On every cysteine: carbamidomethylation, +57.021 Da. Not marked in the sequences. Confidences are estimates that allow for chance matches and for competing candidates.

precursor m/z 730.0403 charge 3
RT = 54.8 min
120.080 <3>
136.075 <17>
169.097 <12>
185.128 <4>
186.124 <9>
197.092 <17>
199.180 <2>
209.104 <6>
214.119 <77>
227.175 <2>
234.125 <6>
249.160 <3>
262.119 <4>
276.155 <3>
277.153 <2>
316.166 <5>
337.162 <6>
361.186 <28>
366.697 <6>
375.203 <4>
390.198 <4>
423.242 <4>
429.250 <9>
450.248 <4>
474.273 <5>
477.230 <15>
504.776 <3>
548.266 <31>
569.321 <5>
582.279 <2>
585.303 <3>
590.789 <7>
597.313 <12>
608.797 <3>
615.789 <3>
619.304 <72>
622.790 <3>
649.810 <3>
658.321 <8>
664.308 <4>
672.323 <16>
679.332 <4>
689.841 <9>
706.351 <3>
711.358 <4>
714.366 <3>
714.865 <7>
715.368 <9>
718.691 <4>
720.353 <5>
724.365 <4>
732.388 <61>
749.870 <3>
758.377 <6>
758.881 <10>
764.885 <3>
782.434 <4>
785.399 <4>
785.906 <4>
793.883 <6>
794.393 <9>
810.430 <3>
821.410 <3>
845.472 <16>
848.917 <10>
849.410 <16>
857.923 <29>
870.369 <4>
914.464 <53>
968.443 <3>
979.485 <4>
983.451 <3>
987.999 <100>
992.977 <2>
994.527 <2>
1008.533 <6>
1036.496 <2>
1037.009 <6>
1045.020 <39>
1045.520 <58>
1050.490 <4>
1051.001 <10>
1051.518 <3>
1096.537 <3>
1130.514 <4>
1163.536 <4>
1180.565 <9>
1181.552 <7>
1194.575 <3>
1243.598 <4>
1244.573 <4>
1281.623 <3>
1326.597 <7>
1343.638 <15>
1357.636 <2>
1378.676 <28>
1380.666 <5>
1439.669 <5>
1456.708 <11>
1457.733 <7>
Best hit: VNFLQAHPSGEYLLAASNEK
Chance of being right: 99%
Molecular formula: C98H150N26O31
Calculated monoisotopic mass: 2187.0960 Da
Precursor mass error: +1.4 ppm
Explained intensity: 83%
Bonds covered: 17 of 19
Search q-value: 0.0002
Source protein: Pre-mRNA-processing factor 19 (prp19, O14011)
Precursor neutral mass: 2187.099 Da
Order not fixed by the main ion series: S9-G10, E19-K20
Explained peaks:
| m/z | ion |
|---|---|
| 276.16 | y2 |
| 390.20 | y3 |
| 477.23 | y4 |
| 548.27 | y5 |
| 619.30 | y6 |
| 732.39 | y7 |
| 366.70 | y7(2+) |
| 845.47 | y8 |
| 423.24 | y8(2+) |
| 1008.53 | y9 |
| 504.78 | y9(2+) |
| 1281.62 | y12 |
| 1378.68 | y13 |
| 689.84 | y13(2+) |
| 758.38 | y14(2+) |
| 793.88 | y15(2+) |
| 857.92 | y16(2+) |
| 914.46 | y17(2+) |
| 988.00 | y18(2+) |
| 1045.02 | y19(2+) |
| 214.12 | b2 |
| 361.19 | b3 |
| 474.27 | b4 |
| 810.43 | b7 |
| 1051.52 | b10 |
| 1180.57 | b11 |
| 590.79 | b11(2+) |
| 1343.64 | b12 |
| 672.32 | b12(2+) |
| 1456.71 | b13 |
| 785.40 | b14(2+) |
| 715.37 | y7-NH3 |
| 749.87 | y14-NH3(2+) |
| 848.92 | y16-H2O(2+) |
| 849.41 | y16-NH3(2+) |
| 979.49 | y18-NH3(2+) |
| 1036.50 | y19-NH3(2+) |
| 197.09 | b2-NH3 |
| 585.30 | b5-NH3 |
| 1163.54 | b11-NH3 |
| 582.28 | b11-NH3(2+) |
| 1326.60 | b12-NH3 |
| 720.35 | b13-NH3(2+) |
| 186.12 | a2 |
| 782.43 | a7 |
| 724.37 | precursor-NH3(3+) |
| 185.13 | LA internal |
| 199.18 | LL-CO internal |
| 209.10 | AH internal |
| 227.18 | LL internal |
| 234.13 | NF-CO internal |
| 249.16 | YL-CO internal |
| 262.12 | NF internal |
| 277.15 | YL internal |
| 337.16 | QAH internal |
| 375.20 | NFL internal |
| 450.25 | LQAH internal |
| 120.08 | imm F |
| 136.08 | imm Y |
| 758.88 | y14(2+) M+1 |
| 785.91 | b14(2+) M+1 |
| 1045.52 | y19(2+) M+1 |

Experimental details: Source species: Schizosaccharomyces pombe. Conditions of this sample: strain: h- cwf28-TAP::KanMX4; genotype: Cwf28 C-terminally TAP-tagged; material: tandem affinity purification eluate from cells; treatment: bait: Cwf28-TAP; medium: YE + 5S, 32 °C; extract: tandem affinity purification, tryptic digest. Protein cleavage by trypsin. Acquisition: HCD on LTQ Orbitrap Elite.